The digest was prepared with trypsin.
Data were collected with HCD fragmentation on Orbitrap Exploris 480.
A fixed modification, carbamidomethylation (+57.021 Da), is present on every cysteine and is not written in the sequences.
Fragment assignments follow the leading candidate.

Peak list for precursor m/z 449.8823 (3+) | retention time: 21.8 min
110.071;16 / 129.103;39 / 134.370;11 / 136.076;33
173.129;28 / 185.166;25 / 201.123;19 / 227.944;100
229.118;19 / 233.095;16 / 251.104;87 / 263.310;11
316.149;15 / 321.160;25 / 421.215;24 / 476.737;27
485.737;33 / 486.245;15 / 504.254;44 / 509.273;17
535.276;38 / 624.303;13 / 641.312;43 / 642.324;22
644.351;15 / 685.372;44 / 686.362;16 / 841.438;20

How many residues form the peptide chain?
Residue count: 11.

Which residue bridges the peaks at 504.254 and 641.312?
Gap: 137.058 | Match: histidine (H) | Residue mass: 137.059

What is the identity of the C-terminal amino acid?
Arginine, i.e. R.

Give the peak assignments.
y4 504.254
y5 +H 641.312
y5++ 321.160
y7 +SL 841.438
y7++ 421.215
y8++ +E 485.737
y9++ +V 535.276
y4-H2O 486.245
y8-H2O++ 476.737
a2 251.104
internal SL-CO 173.129
internal SL 201.123
internal VE 229.118
internal VES 316.149
imm. H 110.071
imm. Y 136.076

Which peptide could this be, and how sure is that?
1) DYVESLHQNSR (confidence 99%)